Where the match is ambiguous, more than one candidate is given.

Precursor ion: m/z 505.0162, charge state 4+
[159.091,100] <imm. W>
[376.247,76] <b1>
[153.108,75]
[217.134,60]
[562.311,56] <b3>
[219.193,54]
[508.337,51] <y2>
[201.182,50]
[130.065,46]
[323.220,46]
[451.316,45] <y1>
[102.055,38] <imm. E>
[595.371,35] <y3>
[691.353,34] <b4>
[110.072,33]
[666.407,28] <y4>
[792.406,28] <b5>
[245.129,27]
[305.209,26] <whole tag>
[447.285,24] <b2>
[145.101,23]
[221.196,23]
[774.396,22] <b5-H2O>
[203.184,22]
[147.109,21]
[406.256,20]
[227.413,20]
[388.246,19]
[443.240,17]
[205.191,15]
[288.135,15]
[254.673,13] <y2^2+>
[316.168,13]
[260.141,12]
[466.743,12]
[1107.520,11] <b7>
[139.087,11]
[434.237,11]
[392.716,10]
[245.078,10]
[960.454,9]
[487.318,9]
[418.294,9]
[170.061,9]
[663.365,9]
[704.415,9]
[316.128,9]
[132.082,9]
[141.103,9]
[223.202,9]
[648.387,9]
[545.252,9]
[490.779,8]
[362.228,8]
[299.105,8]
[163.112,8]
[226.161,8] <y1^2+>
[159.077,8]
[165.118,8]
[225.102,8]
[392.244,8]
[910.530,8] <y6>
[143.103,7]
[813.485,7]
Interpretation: (+304.21)-AADETWEPFASGK(+304.21) (confidence 0.99)
Chemical formula: C77[13C]14H137N21[15N]2O28
Error: -2.8 ppm
Intensity explained: 41%
Bond coverage: 10 of 12
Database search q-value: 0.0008
Order not shown by the fragments: W6-E7, P8-F9

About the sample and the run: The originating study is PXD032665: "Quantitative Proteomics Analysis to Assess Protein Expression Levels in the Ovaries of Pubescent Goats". The specimen is from Capra hircus. Recorded for this sample: strain: Anhui white goat; material: ovary; itraq mix: prepubertal and pubertal ovaries. The protease here was trypsin. Recorded on Q Exactive HF.